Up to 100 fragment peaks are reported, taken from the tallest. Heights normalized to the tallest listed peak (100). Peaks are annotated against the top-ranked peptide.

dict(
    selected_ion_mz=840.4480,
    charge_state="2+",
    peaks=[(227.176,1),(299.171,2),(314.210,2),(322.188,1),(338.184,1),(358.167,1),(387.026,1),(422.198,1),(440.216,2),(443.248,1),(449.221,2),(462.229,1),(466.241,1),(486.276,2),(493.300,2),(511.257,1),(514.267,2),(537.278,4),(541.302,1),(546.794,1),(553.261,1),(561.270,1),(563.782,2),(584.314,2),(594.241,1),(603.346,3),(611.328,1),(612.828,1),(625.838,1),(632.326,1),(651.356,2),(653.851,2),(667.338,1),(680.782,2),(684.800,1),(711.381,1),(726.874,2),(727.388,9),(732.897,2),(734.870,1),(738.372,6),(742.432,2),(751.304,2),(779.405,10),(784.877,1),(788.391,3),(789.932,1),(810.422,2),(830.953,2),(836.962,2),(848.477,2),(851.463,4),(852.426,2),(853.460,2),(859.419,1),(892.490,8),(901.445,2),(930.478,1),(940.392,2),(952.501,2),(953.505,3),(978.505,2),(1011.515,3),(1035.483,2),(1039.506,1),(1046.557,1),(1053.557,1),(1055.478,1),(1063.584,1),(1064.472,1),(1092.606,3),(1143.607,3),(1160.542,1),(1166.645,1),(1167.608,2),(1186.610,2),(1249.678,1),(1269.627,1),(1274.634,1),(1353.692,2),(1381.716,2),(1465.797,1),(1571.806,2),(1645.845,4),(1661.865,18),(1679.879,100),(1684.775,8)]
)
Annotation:
299.17 → b3
338.18 → y2
440.22 → b5-NH3
466.24 → y3
537.28 → y4
653.85 → y10-H2O²⁺
726.87 → y12²⁺
779.41 → y6
788.39 → b7
892.49 → y7
1092.61 → y8
1143.61 → b10
1381.72 → y11
1679.88 → prec
Matches:
1. QVAGTMK[Lactyl]LELAQYR, 0.40
2. something unlisted, 0.60
Measured neutral mass: 1678.881 Da

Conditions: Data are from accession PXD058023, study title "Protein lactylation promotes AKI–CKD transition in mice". This one is from Mus musculus. Conditions of this sample: material: kidney. Digestion was done with trypsin. The instrument in this experiment was timsTOF Pro. Fragment peaks have been charge-reduced to 1+ wherever their charge could be determined.